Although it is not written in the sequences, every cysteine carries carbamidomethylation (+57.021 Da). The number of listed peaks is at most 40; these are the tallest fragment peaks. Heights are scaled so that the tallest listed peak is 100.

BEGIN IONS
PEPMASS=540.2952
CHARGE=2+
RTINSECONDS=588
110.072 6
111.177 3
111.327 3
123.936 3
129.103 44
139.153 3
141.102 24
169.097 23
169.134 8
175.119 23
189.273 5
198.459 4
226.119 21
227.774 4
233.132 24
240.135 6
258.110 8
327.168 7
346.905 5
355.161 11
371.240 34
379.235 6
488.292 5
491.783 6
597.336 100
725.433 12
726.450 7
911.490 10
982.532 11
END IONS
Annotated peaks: 175.12 (y1 +R) | 371.24 (y3 +PV) | 597.34 (y5 +PE) | 725.43 (y6 +K) | 911.49 (y8 +GE) | 982.53 (y9 +A) | 169.10 (b2 +PA) | 226.12 (b3 +G) | 355.16 (b4 +E) | 141.10 (a2) | 327.17 (a4) | 258.11 (AGE internal)
Sequence: PAGEKPEPVR [0.99]
Modifications: none; Monoisotopic mass: 1078.5771 Da; Precursor mass error: -1.2 ppm; Explained intensity: 67%; Backbone bonds with an ion: 7 of 9; Neutral mass: 1078.576 Da; Termini: one end was not made by the enzyme; Residues whose order the peaks leave open: P6-E7, P8-V9

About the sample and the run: The sample was taken from Arabidopsis thaliana. The study examines how abscisic acid signalling regulates mRNA translation efficiency in Arabidopsis through the RNA-binding proteins GRP7 and GRP8. In this proteomics part, FLAG-tagged ribosomal protein eL18 was immunoprecipitated from transgenic seedlings to identify ribosome-associated proteins, with wild-type Col-0 seedlings as the negative control. The proteins had been digested by trypsin. Fragmentation by HCD.